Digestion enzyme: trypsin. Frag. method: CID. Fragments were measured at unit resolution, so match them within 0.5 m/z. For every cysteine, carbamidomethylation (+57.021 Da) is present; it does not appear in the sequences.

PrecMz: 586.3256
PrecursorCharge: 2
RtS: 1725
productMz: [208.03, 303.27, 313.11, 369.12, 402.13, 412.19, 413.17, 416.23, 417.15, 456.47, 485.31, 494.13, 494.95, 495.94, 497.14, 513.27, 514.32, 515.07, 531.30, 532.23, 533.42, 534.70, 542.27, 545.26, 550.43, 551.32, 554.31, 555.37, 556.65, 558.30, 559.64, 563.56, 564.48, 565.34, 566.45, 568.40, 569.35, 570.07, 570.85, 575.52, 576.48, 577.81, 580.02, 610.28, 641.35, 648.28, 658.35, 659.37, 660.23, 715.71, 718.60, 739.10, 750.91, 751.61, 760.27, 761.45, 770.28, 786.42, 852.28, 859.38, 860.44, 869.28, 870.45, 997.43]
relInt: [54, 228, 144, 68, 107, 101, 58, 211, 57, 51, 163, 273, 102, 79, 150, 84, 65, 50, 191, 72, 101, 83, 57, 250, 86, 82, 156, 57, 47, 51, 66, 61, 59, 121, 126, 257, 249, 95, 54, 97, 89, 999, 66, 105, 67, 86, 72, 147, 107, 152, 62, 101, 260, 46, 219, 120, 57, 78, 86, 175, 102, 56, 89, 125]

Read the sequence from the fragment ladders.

The precursor at m/z 586.3256 with charge 2+ has a neutral mass of 1170.637 Da.

y series, C-terminal end first, starting from the mass of water plus a proton (19.018):
y2 303.27: +284.25 = a gap that may be F + H, or H + M(+15.99), or K/Q + R (this step gives no order)
y3 402.13: +98.86 = V
y4 531.30: +129.17 = E
y5 659.37: +128.07 = K/Q
y6 760.27: +100.90 = T
y7 859.38: +99.11 = V
What is left from the last y ion to MH+: 312.26 = a gap consistent with R + R

b series read N-terminus first; origin at a proton (1.007):
b ion 313.11: +312.10 = a gap consistent with R + R
b ion 412.19: +99.08 = V
b ion 513.27: +101.08 = T
b ion 770.28: +257.01 = a gap that may be A + W, or C(+57.02) + P, or E + K/Q, or R + T (this step gives no order)
b ion 869.28: +99.00 = V
b ion 997.43: +128.15 = K/Q
(MH+ - H2O) less the final b ion: 156.20 = R

These steps get as far as [312.10 Da]VT(K/Q)EV(K/Q)R, leaving the gaps open.

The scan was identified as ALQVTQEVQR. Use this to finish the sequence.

312.10: ALQ, 312.180 by calculation
Calculated mass 1170.636 Da; observed 1170.637 Da.

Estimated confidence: high, 99%
Fragment assignments: 303.27 -> y2+; 402.13 -> y3+; 531.30 -> y4+; 659.37 -> y5+; 760.27 -> y6+; 859.38 -> y7+; 313.11 -> b3+; 412.19 -> b4+; 513.27 -> b5+; 770.28 -> b7+; 869.28 -> b8+; 997.43 -> b9+; 852.28 -> b8-NH3+; 532.23 -> y4+ M+1; 761.45 -> y6+ M+1; 860.44 -> y7+ M+1